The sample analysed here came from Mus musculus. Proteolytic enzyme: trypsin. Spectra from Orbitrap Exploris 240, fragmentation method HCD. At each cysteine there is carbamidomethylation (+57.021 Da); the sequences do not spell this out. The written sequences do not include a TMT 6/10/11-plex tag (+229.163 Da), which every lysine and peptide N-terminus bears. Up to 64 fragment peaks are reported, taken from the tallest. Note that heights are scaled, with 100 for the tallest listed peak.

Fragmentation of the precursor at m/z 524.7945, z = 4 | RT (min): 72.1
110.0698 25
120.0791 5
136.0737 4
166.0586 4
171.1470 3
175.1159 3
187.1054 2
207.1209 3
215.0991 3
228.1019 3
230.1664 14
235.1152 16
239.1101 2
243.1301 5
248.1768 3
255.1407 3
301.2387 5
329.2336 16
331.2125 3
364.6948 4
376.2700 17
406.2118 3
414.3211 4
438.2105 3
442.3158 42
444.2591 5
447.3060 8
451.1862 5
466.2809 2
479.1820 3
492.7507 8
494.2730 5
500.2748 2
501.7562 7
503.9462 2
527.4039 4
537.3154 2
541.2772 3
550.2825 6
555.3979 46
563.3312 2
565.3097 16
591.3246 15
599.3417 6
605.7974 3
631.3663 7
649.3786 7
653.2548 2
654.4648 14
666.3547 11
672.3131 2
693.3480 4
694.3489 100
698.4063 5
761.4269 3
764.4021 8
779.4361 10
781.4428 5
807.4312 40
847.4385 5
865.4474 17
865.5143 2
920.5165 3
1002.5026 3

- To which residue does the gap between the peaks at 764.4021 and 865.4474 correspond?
  The observed gap, 101.0453, agrees with the residue mass of threonine (T), 101.0477.

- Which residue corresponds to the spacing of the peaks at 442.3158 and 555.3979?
  A gap of 113.0821 fits leucine or isoleucine (L/I), residue mass 113.0841.

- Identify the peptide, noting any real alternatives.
  VLLVVDEPHTDW[+15.9949]AK
ID confidence: 0.90

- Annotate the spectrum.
  immonium H 110.0698 | int VD-CO 187.1054 | int PH-CO 207.1209 | int VD 215.0991 | intact tag 230.1664 | int PH 235.1152 | int HT 239.1101 | a1 301.2387 | b1 329.2336 | y1 376.2700 | a2 414.3211 | b2 442.3158 | y2 447.3060 | int PHTD 451.1862 | int DEPH 479.1820 | y6-H2O++ 492.7507 | y6++ 501.7562 | a3 527.4039 | y7-H2O++ 541.2772 | y7++ 550.2825 | b3 555.3979 | y8-H2O++ 605.7974 | y3-H2O 631.3663 | y3 649.3786 | int PHTDW[+15.9949] 653.2548 | b4 654.4648 | y9++ 672.3131 | y4 764.4021 | y5-H2O 847.4385 | y5 865.4474 | y6 1002.5026

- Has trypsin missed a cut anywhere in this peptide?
  No site was missed.